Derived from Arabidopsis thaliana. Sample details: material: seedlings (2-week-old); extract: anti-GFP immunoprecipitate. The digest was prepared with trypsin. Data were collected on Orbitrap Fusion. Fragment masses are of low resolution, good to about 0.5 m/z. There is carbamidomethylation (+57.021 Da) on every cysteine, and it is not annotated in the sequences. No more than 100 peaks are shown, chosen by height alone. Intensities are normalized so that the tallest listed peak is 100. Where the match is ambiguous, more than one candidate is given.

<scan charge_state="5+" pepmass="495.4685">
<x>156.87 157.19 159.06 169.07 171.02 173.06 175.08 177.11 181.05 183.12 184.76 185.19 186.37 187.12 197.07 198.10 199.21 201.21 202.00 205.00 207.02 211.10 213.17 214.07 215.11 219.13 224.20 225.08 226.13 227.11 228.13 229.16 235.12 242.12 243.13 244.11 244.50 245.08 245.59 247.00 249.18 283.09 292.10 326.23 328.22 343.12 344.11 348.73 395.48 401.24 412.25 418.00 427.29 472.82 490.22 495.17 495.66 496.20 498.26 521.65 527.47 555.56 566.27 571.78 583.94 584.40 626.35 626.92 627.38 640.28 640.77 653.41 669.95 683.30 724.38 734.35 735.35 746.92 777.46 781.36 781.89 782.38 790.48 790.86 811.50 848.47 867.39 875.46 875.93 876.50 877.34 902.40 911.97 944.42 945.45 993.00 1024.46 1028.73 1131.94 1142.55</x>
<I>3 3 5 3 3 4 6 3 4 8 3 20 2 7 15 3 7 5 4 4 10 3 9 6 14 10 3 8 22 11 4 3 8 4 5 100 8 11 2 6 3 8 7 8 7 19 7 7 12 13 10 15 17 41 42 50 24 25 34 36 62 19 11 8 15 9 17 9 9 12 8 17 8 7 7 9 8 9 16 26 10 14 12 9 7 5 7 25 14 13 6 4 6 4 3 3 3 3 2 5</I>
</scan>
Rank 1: KIIGFHGFAGNHVNSIGAYFVPK
Posterior probability: 0.99
Molecular formula: C118H173N31O28
Monoisotopic mass: 2472.3066 Da
Matched intensity: 39%
Backbone bonds with an ion: 12 of 22
Neutral mass: 2472.306 Da
Order taken from the database: K1-I2, I3-G4, F5-N11, V13-N14, P22-K23
Ion assignments: 224.20 (b2-H2O), 225.08 (b2-NH3), 226.13 (y2-H2O), 242.12 (b2), 244.11 (y2), 343.12 (y3), 412.25 (b4), 427.29 (b12(3+)), 490.22 (y4), 498.26 (b14(3+)), 527.47 (b15(3+)), 571.78 (b11(2+)), 583.94 (b17(3+)), 640.28 (b12(2+)), 653.41 (y5), 724.38 (y6), 746.92 (b14(2+)), 781.36 (y7), 781.89 (b15-NH3(2+) or b15-H2O(2+)), 790.48 (b15(2+)), 875.46 (b17(2+)), 1142.55 (b11)